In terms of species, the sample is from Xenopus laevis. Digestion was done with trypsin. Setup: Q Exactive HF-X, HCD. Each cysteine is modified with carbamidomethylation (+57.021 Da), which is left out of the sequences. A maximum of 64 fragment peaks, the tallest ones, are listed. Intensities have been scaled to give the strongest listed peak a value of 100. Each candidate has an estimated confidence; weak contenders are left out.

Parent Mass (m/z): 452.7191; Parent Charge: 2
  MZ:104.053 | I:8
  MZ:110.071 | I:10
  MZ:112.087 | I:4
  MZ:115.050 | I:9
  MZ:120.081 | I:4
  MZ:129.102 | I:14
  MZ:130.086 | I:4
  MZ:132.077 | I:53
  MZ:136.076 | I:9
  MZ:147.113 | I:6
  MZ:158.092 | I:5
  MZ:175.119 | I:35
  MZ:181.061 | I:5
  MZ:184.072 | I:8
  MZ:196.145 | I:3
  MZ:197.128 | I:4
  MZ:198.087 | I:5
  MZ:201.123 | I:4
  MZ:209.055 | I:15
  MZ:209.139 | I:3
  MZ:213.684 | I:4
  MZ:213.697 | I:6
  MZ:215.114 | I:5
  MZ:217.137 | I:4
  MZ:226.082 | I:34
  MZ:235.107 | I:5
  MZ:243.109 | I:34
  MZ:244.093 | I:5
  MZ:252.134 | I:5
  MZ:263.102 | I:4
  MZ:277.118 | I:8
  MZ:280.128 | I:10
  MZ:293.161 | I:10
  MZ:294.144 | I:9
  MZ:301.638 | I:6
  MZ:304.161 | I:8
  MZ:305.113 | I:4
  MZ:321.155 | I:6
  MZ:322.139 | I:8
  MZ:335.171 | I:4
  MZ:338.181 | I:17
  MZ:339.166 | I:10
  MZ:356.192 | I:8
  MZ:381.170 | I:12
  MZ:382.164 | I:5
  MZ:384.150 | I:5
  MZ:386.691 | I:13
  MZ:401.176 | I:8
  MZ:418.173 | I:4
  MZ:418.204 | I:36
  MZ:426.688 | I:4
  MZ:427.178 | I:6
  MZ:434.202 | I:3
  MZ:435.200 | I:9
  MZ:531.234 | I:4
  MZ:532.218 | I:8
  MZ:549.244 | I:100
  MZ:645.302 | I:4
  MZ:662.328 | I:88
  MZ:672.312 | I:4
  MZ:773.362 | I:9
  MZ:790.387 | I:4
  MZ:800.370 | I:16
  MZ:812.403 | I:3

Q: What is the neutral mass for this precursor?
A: Take the m/z, subtract 1.00728, multiply what remains by 2, and you get 903.424 Da.

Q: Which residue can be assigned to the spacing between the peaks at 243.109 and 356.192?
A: The residue matching the gap of 113.083 is leucine or isoleucine (L/I), residue mass 113.084.

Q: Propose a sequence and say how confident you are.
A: NQLMNER (confident)

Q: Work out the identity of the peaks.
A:
m/z 104.053: imm. M
m/z 112.087: imm. R-NH3
m/z 158.092: y1-NH3+
m/z 175.119: y1+
m/z 215.114: a2+
m/z 226.082: b2-NH3+
m/z 243.109: b2+
m/z 244.093: NE internal
m/z 304.161: y2+
m/z 338.181: b3-H2O+
m/z 339.166: b3-NH3+
m/z 356.192: b3+
m/z 386.691: y6-H2O++
m/z 401.176: y3-NH3+
m/z 418.204: y3+
m/z 531.234: y4-H2O+
m/z 532.218: y4-NH3+
m/z 549.244: y4+
m/z 645.302: y5-NH3+
m/z 662.328: y5+
m/z 773.362: y6-NH3+
m/z 790.387: y6+

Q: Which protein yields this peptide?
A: Alpha-L-fucosidase (XELAEV_18004058mg, A0AA97PYW0), residues 315 to 321 (not unique: other genes encoding it, 6).

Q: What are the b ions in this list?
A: b2 and b3.